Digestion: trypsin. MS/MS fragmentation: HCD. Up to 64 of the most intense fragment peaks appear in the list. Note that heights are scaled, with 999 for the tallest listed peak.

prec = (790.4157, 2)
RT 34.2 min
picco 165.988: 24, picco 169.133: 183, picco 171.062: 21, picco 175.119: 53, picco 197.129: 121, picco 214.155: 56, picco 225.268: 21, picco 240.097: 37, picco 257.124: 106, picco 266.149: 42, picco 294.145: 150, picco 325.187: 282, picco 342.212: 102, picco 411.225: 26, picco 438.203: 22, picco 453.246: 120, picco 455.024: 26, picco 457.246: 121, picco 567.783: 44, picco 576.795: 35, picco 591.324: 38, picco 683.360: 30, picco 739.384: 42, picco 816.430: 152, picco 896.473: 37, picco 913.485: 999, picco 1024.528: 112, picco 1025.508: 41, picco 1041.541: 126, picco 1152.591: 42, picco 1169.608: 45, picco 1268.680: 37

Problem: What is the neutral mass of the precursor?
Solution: 1578.817 Da, which is the difference m/z − 1.00728 multiplied by 2.

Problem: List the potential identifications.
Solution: [+42.0106]-ATPVQQPPQSGSGKR
P(correct): 99%
Not ruled out: nothing close

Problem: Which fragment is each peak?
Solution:
m/z 913.485: y_9
m/z 325.187: internal PVQ
m/z 169.133: internal PV-CO
m/z 816.430: y_8
m/z 294.145: b_3-H2O
m/z 1041.541: y_10
m/z 457.246: y_9 2+
m/z 197.129: internal PV
m/z 453.246: internal PVQQ
m/z 1024.528: y_10-NH3
m/z 257.124: internal QQ
m/z 175.119: y_1
m/z 1169.608: y_11
m/z 1152.591: y_11-NH3
m/z 591.324: y_6
m/z 896.473: y_9-NH3
m/z 1268.680: y_12
m/z 576.795: y_11-NH3 2+
m/z 683.360: y_13 2+
m/z 411.225: b_4

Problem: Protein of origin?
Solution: THUMP domain-containing protein 1 (THUMPD1, A0A9L0SUG4), residues 2 to 16.

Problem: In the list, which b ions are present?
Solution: b4.